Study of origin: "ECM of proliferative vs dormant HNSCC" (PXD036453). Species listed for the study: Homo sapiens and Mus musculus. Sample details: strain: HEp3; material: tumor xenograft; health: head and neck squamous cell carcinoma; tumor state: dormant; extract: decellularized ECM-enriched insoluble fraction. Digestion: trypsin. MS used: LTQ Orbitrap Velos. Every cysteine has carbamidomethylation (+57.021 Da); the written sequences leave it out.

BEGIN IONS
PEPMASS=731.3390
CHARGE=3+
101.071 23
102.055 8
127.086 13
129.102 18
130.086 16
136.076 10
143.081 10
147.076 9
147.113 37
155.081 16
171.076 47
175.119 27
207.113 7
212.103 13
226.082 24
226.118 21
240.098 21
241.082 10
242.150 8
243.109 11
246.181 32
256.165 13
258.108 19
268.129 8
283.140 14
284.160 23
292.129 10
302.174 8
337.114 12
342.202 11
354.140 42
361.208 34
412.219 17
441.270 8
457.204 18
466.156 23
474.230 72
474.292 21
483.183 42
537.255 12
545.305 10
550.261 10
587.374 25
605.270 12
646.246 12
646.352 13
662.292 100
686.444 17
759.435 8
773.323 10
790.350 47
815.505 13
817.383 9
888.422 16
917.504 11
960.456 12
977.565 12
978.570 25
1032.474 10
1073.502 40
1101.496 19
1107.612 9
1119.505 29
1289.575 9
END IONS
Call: GPAGPP[Oxidation]GPP[Oxidation]GASGSP[Oxidation]GLQGMP[Oxidation]GER (65%)
Precursor neutral mass: 2190.995 Da
Fragment matches: 101.071 Q immonium, 102.055 E immonium, 127.086 a2, 143.081 int P[Oxidation]G-CO, 155.081 b2, 171.076 int P[Oxidation]G, 175.119 y1, 226.118 b3, 240.098 int GSP[Oxidation]-H2O, 242.150 int LQ, 258.108 int GSP[Oxidation], 268.129 int GPP[Oxidation], 283.140 b4, 284.160 int P[Oxidation]GL, 412.219 int P[Oxidation]GLQ, 457.204 y4-NH3, 474.230 y4, 537.255 y10(2+), 550.261 b7, 605.270 y5, 662.292 y6, 773.323 y7-NH3, 790.350 y7, 817.383 b10, 888.422 b11, 960.456 y9, 1032.474 b13, 1073.502 y10, 1101.496 b14-H2O, 1119.505 b14, 1289.575 b16